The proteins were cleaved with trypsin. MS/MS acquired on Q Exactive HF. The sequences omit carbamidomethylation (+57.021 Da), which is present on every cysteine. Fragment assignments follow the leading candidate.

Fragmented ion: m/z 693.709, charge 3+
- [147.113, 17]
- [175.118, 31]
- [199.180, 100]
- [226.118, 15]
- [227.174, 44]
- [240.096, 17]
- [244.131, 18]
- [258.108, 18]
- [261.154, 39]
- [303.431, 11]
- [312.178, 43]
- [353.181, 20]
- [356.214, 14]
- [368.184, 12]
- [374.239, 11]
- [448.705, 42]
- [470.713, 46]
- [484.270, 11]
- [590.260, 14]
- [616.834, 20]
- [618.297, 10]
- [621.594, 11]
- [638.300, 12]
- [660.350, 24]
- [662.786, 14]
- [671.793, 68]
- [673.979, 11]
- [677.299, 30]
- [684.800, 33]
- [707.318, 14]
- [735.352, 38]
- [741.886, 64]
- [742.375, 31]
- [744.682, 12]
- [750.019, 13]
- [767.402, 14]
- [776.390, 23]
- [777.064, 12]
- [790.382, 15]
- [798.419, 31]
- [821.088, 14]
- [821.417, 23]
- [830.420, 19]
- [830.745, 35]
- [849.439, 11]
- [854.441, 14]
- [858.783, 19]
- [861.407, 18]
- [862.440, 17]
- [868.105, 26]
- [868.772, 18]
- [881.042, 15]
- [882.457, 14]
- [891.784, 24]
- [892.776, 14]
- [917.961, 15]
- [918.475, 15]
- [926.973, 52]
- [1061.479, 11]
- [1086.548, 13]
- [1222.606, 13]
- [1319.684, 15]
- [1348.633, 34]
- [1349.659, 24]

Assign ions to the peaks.
| m/z | ion |
|---|---|
| 147.113 | y1 +K |
| 261.154 | y2 +N |
| 374.239 | y3 +I |
| 616.834 | y10^2 |
| 1319.684 | y11 +S |
| 660.350 | y11^2 |
| 741.886 | y12^2 +Y |
| 798.419 | y13^2 +L |
| 862.440 | y14^2 +Q |
| 926.973 | y15^2 +E |
| 227.174 | b2 +LI |
| 356.214 | b3 +E |
| 484.270 | b4 +Q |
| 244.131 | y2-NH3 |
| 917.961 | y15-H2O^2 |
| 918.475 | y15-NH3^2 |
| 830.420 | b7-NH3 |
| 199.180 | a2 |

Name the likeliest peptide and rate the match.
LIEQLYSPVRFEETINK (secure, 99%)

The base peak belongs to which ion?
m/z 199.180 is a2: the first 2 residues (LI), charge 1+, minus CO.

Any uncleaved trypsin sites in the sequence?
The chain stayed uncut after R10, which makes 1.

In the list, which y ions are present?
y1, y2, y3, y10, y11, y12, y13, y14 and y15.

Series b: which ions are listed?
b2, b3 and b4.